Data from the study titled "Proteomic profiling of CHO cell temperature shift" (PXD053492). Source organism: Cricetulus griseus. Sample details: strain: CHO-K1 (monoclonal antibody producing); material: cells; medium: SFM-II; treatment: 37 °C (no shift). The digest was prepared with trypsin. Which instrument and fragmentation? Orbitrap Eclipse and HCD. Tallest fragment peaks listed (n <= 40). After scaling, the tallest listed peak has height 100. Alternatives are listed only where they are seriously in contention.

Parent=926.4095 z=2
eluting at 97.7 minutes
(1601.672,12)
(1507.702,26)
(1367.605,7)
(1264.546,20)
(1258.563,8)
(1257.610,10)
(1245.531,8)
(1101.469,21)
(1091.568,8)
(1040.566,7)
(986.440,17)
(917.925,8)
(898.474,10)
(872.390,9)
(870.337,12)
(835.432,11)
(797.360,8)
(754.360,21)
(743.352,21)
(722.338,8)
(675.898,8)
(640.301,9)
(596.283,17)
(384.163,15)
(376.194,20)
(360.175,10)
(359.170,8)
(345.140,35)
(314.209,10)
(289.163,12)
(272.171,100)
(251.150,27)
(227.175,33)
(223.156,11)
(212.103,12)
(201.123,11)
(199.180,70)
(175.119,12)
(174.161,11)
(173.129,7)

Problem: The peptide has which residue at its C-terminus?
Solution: It is aspartate (D).

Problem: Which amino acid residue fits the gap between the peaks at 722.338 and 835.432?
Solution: The observed gap, 113.094, agrees with the residue mass of leucine or isoleucine (L/I), 113.084.

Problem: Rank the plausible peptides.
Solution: HLNEIDLFHC[+57.0215]IDPND
Reliability: 90%

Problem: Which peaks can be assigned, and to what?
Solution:
mz,ion
223.156,a2
251.150,b2
345.140,y3
640.301,b10++
722.338,b6
754.360,b12++
835.432,b7
870.337,y7
1245.531,y10
1507.702,b12
1601.672,y13